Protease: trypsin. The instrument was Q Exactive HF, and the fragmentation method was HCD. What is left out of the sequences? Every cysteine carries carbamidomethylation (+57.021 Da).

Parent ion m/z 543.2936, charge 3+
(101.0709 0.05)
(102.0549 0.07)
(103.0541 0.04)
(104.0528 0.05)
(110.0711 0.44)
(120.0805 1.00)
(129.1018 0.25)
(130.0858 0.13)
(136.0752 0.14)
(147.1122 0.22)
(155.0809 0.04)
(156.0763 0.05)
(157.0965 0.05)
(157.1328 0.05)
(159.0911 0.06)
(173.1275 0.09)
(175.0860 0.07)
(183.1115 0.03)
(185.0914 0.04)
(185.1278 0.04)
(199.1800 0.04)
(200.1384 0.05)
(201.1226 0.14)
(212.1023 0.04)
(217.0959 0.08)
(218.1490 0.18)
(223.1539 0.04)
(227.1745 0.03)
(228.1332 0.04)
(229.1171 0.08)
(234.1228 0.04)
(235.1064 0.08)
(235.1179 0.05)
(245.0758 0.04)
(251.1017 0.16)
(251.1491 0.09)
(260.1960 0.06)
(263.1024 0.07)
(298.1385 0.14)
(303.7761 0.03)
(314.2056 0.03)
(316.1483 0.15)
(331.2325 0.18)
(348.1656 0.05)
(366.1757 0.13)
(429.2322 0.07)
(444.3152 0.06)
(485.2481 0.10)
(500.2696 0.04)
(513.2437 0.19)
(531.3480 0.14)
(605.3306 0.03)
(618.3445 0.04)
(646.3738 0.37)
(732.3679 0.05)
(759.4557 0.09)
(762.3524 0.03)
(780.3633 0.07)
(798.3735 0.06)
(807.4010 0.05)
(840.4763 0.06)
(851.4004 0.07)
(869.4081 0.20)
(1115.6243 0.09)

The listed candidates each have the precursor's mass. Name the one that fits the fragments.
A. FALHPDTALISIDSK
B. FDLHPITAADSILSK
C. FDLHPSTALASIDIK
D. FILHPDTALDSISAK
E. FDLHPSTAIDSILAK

E, sequence FDLHPSTAIDSILAK.

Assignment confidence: 99%
Matched peaks: imm(H) 110.0711 | imm(F) 120.0805 | y1-H2O 129.1018 | y1-NH3 130.0858 | y1 147.1122 | internal PS-CO 157.0965 | internal AI-CO 157.1328 | internal PS 185.0914 | internal AI 185.1278 | internal IL-CO 199.1800 | y2-H2O 200.1384 | y2-NH3 201.1226 | y2 218.1490 | internal LH-CO 223.1539 | internal IL 227.1745 | internal DL 229.1171 | a2 235.1064 | internal HP 235.1179 | internal LH 251.1491 | b2 263.1024 | internal IDS-H2O 298.1385 | y3-NH3 314.2056 | internal IDS 316.1483 | y3 331.2325 | internal DLH 366.1757 | internal IDSI 429.2322 | y4 444.3152 | a4 485.2481 | b4 513.2437 | y5 531.3480 | y6 646.3738 | y7 759.4557 | b7-H2O 780.3633 | b7 798.3735 | b8-H2O 851.4004 | b8 869.4081 | y11 1115.6243